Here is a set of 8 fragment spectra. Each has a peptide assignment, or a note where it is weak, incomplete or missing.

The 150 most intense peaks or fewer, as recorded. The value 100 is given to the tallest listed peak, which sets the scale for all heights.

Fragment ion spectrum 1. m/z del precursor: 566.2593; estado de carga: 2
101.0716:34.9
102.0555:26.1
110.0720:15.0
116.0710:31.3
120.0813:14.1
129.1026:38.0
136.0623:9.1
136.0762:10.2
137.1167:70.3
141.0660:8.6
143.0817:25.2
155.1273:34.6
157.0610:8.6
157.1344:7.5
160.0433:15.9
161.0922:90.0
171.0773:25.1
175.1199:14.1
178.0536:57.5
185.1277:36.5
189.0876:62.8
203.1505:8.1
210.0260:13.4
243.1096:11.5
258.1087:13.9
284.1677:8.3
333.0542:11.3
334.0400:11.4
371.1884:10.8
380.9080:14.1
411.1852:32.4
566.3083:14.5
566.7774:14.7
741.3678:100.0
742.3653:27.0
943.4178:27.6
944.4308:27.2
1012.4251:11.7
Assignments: 155.13 is y1 +K(+8), 284.17 is y2 +E, 741.37 is y6, 371.19 is y6(2+), 943.42 is y8 +SD, 189.09 is b2 +TS, 137.12 is y1-18, 171.08 is b2-18, 258.11 is b3-18, 161.09 is a2, 102.06 is immonium E, 742.37 is y6 iso1
Likeliest peptide: TSSDPTC(cam)VEK(+8) (80%)

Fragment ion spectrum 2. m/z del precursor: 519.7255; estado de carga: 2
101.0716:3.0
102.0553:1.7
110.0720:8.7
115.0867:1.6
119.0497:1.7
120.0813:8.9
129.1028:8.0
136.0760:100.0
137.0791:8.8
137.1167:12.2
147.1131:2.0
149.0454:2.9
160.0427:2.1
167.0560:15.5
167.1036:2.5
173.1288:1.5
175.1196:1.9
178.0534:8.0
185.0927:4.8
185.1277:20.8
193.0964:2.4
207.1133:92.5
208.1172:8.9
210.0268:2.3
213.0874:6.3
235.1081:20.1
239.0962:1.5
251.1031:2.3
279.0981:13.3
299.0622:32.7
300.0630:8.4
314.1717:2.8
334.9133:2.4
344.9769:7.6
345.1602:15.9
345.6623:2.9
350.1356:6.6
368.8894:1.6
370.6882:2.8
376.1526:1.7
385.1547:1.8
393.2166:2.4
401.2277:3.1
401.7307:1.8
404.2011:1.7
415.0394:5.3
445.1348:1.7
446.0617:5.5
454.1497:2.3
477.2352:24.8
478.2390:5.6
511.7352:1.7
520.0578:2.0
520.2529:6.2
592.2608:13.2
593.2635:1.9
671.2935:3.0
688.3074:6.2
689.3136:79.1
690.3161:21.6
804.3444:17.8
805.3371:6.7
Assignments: 185.13 is y1 +R(+10), 314.17 is y2 +E, 477.24 is y3 +Y, 592.26 is y4 +D, 689.31 is y5 +P, 345.16 is y5(2+), 804.34 is y6 +D, 235.11 is b2 +AY, 350.14 is b3 +D, 207.11 is a2, 185.09 is internal DP-28, 213.09 is internal DP, 251.10 is internal YD-28, 279.10 is internal YD, 376.15 is internal YDP, 102.06 is immonium E, 136.08 is immonium Y, 137.08 is immonium Y iso1, 208.12 is a2 iso1, 345.66 is y5(2+) iso1, 478.24 is y3 iso1, 593.26 is y4 iso1, 690.32 is y5 iso1
Likeliest peptide: AYDPDYER(+10) (99%)

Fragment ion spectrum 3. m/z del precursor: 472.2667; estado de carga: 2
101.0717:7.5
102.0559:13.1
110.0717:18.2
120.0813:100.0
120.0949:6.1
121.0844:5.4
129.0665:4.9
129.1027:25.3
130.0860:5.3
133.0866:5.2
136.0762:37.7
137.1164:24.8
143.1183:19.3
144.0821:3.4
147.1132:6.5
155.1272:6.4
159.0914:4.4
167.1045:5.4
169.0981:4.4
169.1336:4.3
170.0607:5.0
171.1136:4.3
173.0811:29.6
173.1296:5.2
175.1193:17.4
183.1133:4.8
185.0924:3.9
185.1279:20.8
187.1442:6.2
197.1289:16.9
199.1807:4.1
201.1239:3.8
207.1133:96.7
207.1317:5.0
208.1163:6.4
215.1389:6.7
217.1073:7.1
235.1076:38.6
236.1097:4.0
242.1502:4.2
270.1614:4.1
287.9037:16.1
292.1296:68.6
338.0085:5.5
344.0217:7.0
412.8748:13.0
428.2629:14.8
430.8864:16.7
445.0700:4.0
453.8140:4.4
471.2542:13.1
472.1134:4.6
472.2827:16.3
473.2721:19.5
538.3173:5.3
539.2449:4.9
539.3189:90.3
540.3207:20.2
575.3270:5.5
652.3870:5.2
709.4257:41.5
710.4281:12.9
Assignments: 185.13 is y1 +R(+10), 242.15 is y2 +G, 539.32 is y5 +PSI, 270.16 is y5(2+), 709.43 is y7 +GL, 235.11 is b2 +SF, 292.13 is b3 +G, 207.11 is a2, 143.12 is internal GL-28, 171.11 is internal GL, 173.13 is internal SI-28, 183.11 is internal SI-18, 185.09 is internal PS, 201.12 is internal SI, 120.08 is immonium F, 121.08 is immonium F iso1, 208.12 is a2 iso1, 236.11 is b2 iso1, 540.32 is y5 iso1, 710.43 is y7 iso1
Likeliest peptide: SFGLPSIGR(+10) (98%)

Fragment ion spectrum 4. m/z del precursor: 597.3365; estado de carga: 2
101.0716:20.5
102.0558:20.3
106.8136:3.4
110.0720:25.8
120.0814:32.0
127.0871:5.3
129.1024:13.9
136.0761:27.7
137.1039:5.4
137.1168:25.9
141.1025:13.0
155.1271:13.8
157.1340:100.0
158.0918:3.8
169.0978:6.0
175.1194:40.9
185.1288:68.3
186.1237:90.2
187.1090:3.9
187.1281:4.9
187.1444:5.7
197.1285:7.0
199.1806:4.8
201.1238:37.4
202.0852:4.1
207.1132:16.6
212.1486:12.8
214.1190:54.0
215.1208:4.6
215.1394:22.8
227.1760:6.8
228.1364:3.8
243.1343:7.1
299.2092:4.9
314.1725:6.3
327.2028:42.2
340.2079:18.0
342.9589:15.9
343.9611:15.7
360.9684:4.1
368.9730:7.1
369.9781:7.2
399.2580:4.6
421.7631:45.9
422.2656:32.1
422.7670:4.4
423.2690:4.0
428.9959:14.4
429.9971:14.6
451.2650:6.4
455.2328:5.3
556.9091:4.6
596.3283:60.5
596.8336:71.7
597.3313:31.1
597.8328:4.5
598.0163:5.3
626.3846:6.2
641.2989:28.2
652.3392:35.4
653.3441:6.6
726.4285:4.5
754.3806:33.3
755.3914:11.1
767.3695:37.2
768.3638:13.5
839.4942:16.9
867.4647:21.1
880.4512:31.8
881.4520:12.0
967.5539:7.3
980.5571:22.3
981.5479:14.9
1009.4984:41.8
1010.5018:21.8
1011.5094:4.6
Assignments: 155.13 is y1 +K(+8), 212.15 is y2 +G, 340.21 is y4 +GA, 455.23 is y5 +D, 641.30 is y7 +GE, 754.38 is y8 +L, 867.46 is y9 +L, 980.56 is y10 +L, 214.12 is b2 +NV, 327.20 is b3 +L, 137.12 is y1-18, 186.12 is a2, 299.21 is a3, 597.33 is p(2+), 102.06 is immonium E, 187.13 is a2 iso1, 215.12 is b2 iso1, 597.83 is p(2+) iso1
Likeliest peptide: NVLLLGEDGAGK(+8) (99%)

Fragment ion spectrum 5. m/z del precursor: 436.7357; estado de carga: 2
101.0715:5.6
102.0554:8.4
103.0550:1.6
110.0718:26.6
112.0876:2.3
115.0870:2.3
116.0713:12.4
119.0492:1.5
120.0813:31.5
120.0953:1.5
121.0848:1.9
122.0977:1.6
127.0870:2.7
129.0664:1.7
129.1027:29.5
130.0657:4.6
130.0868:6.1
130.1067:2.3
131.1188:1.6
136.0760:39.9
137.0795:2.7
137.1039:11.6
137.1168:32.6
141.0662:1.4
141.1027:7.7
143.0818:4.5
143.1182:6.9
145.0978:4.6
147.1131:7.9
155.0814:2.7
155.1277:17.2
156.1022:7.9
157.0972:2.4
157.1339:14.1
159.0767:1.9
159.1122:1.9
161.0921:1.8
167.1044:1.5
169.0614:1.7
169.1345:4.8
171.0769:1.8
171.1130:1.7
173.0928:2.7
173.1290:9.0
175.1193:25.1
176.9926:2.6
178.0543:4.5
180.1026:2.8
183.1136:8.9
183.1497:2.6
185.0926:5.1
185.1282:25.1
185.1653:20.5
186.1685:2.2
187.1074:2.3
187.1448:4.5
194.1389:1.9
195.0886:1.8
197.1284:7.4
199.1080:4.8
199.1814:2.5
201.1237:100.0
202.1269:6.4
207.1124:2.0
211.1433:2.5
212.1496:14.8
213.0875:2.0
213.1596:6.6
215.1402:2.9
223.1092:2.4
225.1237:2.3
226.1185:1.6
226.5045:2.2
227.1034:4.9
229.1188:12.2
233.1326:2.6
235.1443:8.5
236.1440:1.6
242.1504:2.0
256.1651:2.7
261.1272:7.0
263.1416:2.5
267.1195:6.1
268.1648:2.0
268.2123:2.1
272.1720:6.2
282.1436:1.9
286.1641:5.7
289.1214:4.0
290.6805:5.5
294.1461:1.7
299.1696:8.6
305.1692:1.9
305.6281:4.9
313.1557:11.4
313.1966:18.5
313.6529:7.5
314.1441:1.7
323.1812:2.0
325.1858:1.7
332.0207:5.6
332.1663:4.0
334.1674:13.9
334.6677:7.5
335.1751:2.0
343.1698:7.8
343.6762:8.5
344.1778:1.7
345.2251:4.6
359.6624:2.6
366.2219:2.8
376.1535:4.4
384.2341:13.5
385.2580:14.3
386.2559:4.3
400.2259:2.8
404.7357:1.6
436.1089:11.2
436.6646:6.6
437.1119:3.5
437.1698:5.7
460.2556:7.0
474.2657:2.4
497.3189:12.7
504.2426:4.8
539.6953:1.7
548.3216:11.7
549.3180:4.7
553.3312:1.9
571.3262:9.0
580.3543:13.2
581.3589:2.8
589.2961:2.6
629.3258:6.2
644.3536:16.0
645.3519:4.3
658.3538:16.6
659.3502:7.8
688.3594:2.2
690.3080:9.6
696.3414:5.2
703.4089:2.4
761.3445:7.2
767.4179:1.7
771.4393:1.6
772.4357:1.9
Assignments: 155.13 is y1 +K(+8), 212.15 is y2 +G, 313.20 is y3 +T, 384.23 is y4 +A, 497.32 is y5 +L, 644.35 is y6 +M(ox), 229.12 is b2 +DI, 376.15 is b3 +M(ox), 137.12 is y1-18, 194.14 is y2-18, 366.22 is y4-18, 580.35 is y6-64, 201.12 is a2, 404.74 is p-64(2+), 332.17 is internal M(ox)LA, 202.13 is a2 iso1, 581.36 is y6-64 iso1, 645.35 is y6 iso1
Likeliest peptide: DIM(ox)LATGK(+8) (99%)

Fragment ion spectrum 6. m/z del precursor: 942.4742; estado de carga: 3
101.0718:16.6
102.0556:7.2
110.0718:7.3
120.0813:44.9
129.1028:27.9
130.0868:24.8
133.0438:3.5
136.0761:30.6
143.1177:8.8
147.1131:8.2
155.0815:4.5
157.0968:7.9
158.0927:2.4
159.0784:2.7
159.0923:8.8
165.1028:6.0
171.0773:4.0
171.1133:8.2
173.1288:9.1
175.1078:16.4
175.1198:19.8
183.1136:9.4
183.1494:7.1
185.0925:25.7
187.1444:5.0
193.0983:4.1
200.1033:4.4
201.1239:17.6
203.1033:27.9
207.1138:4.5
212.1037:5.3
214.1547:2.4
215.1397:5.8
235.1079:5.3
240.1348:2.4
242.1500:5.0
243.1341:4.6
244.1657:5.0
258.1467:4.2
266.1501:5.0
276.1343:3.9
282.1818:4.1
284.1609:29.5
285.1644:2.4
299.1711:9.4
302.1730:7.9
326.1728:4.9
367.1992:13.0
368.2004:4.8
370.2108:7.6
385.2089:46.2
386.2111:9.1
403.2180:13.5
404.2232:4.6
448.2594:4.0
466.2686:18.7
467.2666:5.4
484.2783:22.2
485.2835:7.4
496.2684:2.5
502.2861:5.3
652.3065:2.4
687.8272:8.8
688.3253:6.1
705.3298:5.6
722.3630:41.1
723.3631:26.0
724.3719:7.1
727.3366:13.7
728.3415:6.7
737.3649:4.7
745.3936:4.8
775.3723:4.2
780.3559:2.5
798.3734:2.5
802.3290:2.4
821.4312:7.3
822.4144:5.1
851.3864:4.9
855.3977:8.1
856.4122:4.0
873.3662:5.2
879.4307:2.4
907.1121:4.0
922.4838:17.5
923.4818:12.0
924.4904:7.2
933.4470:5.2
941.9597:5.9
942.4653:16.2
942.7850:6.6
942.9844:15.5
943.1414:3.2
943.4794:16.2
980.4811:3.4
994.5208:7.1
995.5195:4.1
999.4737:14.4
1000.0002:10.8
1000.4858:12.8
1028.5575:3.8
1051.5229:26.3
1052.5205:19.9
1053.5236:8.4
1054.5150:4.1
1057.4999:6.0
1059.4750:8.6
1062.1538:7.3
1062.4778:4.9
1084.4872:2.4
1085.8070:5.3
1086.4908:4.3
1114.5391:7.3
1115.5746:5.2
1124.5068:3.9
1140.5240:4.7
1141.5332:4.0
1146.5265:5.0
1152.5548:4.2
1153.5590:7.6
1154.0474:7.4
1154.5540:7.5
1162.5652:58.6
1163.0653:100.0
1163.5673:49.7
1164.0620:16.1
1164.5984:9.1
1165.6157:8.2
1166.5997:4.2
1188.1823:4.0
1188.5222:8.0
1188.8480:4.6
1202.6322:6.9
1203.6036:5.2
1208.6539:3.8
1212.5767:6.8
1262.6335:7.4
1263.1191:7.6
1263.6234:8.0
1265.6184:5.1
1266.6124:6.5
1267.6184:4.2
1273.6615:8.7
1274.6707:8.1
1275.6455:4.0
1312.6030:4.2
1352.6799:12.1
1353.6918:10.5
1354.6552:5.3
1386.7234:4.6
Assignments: no assignments
Likeliest peptide: none found

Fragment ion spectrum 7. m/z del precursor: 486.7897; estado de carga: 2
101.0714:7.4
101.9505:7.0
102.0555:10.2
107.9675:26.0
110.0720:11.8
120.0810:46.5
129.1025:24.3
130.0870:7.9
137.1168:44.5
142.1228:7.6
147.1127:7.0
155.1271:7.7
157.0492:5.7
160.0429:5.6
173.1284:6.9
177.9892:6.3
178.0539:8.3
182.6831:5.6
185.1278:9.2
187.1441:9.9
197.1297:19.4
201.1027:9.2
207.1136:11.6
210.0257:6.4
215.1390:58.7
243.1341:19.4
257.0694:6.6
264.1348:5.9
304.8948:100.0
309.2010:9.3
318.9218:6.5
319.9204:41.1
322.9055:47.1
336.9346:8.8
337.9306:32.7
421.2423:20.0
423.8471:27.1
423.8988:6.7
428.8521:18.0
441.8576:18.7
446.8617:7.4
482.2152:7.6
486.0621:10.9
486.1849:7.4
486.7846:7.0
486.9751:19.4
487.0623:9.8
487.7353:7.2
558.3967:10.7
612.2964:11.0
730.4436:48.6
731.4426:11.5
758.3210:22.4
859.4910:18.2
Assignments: 155.13 is y1 +K(+8), 309.20 is y3 +GP, 558.40 is y5 +LK(+8), 730.44 is y7 +GD, 859.49 is y8 +E, 243.13 is b2 +LE, 137.12 is y1-18, 421.24 is y8-18(2+), 215.14 is a2, 102.06 is immonium E, 731.44 is y7 iso1
Likeliest peptide: LEGDLK(+8)GPK(+8) (50%); alternatively IEGDLK(+8)GPK(+8) (50%)

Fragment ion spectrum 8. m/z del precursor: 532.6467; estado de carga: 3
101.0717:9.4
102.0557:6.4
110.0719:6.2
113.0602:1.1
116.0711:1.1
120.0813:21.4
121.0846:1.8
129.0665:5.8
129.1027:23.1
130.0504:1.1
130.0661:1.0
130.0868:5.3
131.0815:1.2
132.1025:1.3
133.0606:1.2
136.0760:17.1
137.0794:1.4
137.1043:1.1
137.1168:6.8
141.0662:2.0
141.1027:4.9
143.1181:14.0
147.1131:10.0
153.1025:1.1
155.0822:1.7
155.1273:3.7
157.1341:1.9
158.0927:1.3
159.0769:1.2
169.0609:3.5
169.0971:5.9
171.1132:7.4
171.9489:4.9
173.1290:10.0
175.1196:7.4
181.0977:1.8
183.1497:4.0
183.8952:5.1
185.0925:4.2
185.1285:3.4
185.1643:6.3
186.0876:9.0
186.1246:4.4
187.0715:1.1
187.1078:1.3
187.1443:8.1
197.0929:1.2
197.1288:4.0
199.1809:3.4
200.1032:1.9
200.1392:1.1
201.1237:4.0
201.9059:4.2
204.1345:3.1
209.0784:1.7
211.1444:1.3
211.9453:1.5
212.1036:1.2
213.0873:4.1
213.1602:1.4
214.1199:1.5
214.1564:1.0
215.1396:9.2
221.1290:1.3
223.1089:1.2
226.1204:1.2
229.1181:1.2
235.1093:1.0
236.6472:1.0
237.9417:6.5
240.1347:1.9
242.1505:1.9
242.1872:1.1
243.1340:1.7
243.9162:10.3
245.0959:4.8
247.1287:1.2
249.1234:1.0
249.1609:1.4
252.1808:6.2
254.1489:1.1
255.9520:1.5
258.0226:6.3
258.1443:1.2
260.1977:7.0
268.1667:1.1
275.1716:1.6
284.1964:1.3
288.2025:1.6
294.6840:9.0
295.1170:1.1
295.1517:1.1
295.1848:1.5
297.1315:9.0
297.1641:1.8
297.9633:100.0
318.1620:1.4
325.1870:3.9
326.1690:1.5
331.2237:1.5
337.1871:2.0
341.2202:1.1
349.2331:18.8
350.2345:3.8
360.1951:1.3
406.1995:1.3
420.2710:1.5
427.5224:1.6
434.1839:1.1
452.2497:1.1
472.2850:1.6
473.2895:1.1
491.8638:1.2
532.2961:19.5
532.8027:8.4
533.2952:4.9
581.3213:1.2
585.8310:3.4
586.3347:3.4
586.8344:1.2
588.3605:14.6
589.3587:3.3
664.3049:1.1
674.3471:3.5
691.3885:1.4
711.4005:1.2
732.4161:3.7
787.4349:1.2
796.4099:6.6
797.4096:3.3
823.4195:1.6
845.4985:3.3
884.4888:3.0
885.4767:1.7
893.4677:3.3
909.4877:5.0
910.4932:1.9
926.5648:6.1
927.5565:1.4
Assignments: 155.13 is y1 +K(+8), 252.18 is y2 +P, 349.23 is y3 +P, 175.12 is y3(2+), 420.27 is y4 +A, 588.36 is y6 +PA, 294.68 is y6(2+), 581.32 is b5, 796.41 is b8 +ASG, 137.12 is y1-18, 331.22 is y3-18, 926.56 is y10-18, 732.42 is b8-64, 845.50 is b9-64, 295.18 is y6(2+) iso1, 350.23 is y3 iso1, 589.36 is y6 iso1, 797.41 is b8 iso1
Likeliest peptide: K(+8)PM(ox)SLASGLVPAAPPK(+8) (80%)

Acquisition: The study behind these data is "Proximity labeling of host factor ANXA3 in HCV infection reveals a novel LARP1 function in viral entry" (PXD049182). The sample: organism: Homo sapiens; hepatitis C virus; strain: Huh7.5; material: cell lysate streptavidin pull-down; extract: biotinylated proteins, streptavidin enrichment, in-gel trypsin digest. The protease here was trypsin. The measurements used Q Exactive as the mass spectrometer and HCD for fragmentation.